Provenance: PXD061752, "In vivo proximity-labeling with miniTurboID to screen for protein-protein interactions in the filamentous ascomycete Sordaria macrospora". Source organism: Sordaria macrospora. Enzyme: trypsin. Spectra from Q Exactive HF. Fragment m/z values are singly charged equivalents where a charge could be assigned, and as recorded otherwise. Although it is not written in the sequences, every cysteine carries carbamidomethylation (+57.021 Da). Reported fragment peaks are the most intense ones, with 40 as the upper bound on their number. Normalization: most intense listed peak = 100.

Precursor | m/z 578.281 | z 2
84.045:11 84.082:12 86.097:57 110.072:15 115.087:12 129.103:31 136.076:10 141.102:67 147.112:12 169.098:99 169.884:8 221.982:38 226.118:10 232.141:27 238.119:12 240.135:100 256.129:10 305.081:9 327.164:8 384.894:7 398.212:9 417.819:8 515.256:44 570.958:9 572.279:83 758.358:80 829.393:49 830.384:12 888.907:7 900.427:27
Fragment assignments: {"232.141": "y2", "515.256": "y5", "572.279": "y6", "758.358": "y7", "829.393": "y8", "900.427": "y9", "256.129": "b3", "327.164": "b4", "238.119": "b3-H2O", "240.135": "internal PAA", "84.045": "imm E-H2O"}
Interpretation: ASPAAWGPGEGR, probability 0.99
Mods: none
Chemical formula: C50H74N16O16
Cleavages seen: 6 of 11
From protein: RRM domain-containing protein (SMACR_01892, A0A8S8ZT56)